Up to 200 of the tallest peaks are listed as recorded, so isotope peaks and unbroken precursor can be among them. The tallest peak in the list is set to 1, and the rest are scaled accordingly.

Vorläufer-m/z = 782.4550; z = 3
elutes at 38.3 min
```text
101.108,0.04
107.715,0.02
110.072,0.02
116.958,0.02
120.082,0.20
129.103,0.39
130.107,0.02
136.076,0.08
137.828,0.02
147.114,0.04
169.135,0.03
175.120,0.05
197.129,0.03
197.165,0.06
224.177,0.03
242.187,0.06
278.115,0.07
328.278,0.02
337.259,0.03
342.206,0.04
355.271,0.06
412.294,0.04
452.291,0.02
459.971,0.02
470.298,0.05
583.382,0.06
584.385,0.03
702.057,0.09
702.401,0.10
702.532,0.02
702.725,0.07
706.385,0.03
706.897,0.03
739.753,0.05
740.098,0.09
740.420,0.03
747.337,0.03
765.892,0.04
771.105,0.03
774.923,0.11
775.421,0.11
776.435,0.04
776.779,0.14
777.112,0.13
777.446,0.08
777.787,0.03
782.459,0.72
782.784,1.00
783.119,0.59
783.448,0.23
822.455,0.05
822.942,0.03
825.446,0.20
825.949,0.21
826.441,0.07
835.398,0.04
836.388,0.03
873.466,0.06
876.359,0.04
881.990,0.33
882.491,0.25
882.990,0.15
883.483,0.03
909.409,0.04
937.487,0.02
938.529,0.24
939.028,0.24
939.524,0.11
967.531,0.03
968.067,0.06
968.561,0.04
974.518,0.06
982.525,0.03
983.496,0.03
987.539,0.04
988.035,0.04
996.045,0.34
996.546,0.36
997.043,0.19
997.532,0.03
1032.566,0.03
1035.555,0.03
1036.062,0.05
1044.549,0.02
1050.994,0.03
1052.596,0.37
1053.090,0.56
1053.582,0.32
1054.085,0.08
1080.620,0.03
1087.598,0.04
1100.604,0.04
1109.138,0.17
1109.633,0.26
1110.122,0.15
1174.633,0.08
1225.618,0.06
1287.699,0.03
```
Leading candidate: KLLDIITHSIYTNREIFLR
How sure: confident
Mods: none | Elemental formula: C108H177N29O29 | Calculated monoisotopic mass: 2344.3267 Da | Precursor error: +7.0 ppm | Cleavages seen: 9 of 18 | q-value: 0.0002 | Protein: Chaperone protein HtpG (htpG, A0A4P6HHB8) | Neutral mass: 2344.343 Da
Assigned peaks:
* 1053.090 = y17^2 iso1
* 1052.596 = y17^2
* 996.546 = y16^2 iso1
* 996.045 = y16^2
* 881.990 = y14^2
* 1109.633 = y18^2 iso1
* 882.491 = y14^2 iso1
* 939.028 = y15^2 iso1
* 938.529 = y15^2
* 825.949 = y13^2 iso1
* 120.082 = F immonium
* 825.446 = y13^2
* 997.043 = y16^2 iso2
* 1109.138 = y18^2
* 882.990 = y14^2 iso2
* 776.779 = p-NH3^3
* 777.112 = p-NH3^3 iso1
* 775.421 = y12^2 iso1
* 774.923 = y12^2
* 939.524 = y15^2 iso2
* 702.057 = y17^3
* 777.446 = p-NH3^3 iso2
* 136.076 = Y immonium
* 873.466 = y14-NH3^2
* 583.382 = b5
* 355.271 = b3
* 242.187 = b2
* 175.120 = y1
* 739.753 = y18^3
* 470.298 = b4
* 987.539 = y16-NH3^2
* 342.206 = LLD internal
* 988.035 = y16-NH3^2 iso1
* 101.108 = a1
* 1100.604 = y18-NH3^2
* 224.177 = b2-H2O
* 584.385 = b5 iso1
* 169.135 = b3-H2O^2
* 337.259 = b3-H2O
* 883.483 = y14^2 iso3
* 777.787 = p-NH3^3 iso3
* 706.385 = y11^2
* 452.291 = b4-H2O
* 110.072 = H immonium

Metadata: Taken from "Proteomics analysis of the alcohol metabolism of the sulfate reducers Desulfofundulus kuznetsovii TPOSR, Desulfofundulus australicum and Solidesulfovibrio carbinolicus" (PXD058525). Proteolysis was carried out with trypsin. Instrument = Orbitrap Exploris 480; fragmentation = HCD.